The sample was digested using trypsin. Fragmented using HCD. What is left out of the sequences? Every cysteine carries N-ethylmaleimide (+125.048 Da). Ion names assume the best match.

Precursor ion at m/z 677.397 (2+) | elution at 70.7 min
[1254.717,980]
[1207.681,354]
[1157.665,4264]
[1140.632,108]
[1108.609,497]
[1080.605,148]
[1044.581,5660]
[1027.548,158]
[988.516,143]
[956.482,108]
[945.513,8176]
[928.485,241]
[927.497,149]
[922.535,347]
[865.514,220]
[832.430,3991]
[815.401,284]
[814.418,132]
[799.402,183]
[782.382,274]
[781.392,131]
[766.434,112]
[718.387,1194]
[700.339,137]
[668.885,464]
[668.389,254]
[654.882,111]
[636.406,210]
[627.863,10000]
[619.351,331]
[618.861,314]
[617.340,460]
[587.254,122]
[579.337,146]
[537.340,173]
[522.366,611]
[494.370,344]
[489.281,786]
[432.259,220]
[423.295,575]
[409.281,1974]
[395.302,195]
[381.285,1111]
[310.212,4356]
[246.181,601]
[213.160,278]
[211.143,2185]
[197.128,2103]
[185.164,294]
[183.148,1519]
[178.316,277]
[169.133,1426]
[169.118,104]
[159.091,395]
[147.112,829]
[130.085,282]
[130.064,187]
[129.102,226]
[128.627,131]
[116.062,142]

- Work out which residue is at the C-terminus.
  Lysine (K).

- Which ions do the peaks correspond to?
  {"y1": 147.11, "y2": 246.18, "y3": 432.26, "y4": 489.28, "y5": 617.34, "y6": 718.39, "y7": 832.43, "y8": 945.51, "y9": 1044.58, "y10": 1157.67, "y10++": 579.34, "y11": 1254.72, "y11++": 627.86, "b2": 197.13, "b3": 310.21, "b4": 409.28, "b5": 522.37, "b6": 636.41, "b8": 865.51, "b9": 922.54, "b10": 1108.61, "b11": 1207.68, "y1-H2O": 129.10, "y1-NH3": 130.09, "y7-H2O": 814.42, "y7-NH3": 815.40, "y8-H2O": 927.50, "y8-NH3": 928.49, "y9-NH3": 1027.55, "y10-NH3": 1140.63, "y11-H2O++": 618.86, "y11-NH3++": 619.35, "a2": 169.13, "a4": 381.29, "a5": 494.37, "precursor-H2O++": 668.39, "precursor-NH3++": 668.89, "internal-PL-CO": 183.15, "internal-LV-CO": 185.16, "internal-PL": 211.14, "internal-LV": 213.16, "internal-PLVI": 423.30, "internal-PLVIN": 537.34, "imm W": 159.09}

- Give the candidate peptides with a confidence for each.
  VPLVINTQGWVK
Probability correct: 99%

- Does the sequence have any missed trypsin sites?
  There are none.

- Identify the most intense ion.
  It is y11++ at m/z 627.863: the last 11 residues (PLVINTQGWVK), charge 2+.